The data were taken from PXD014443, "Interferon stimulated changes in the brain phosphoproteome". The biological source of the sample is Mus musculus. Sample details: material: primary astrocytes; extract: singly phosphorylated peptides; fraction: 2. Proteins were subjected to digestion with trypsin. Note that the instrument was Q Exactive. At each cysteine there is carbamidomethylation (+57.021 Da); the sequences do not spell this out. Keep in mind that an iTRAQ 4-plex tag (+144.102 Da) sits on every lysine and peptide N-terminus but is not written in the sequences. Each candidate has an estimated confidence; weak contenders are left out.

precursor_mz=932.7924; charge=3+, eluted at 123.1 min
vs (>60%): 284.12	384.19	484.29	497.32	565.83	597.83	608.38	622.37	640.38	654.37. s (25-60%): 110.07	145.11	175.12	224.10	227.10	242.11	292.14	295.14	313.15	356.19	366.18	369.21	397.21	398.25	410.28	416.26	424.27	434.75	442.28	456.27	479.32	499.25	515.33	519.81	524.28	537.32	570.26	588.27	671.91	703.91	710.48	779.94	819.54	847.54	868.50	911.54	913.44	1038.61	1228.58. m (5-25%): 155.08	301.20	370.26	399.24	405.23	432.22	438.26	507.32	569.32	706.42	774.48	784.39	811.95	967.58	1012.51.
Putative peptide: M[+15.9949]LPKHPEGIVSEVEM[+15.9949]LSS[+79.9663]QER (prob. 0.80); else M[+15.9949]LPKHPEGIVSEVEM[+15.9949]LS[+79.9663]SQER (prob. 0.15)
The site of the modification is ambiguous.
Protein match: A-kinase anchor protein 12 (Akap12, Q9WTQ5)
Location: 472-492
Peak annotations (top candidate):
597.83,b8²⁺
654.37,b9²⁺
284.12,internal-PEG
175.12,y1
847.54,b5-CH4SO
456.27,b5²⁺
292.14,b1
911.54,b5
588.27,y5-H3PO4
397.21,internal-PEGI
145.11,cleaved tag
110.07,imm(H)
703.91,b10²⁺
710.48,b4-CH4SO
507.32,internal-PKH
405.23,b2
569.32,b7²⁺
432.22,y3
811.95,b12²⁺
774.48,b4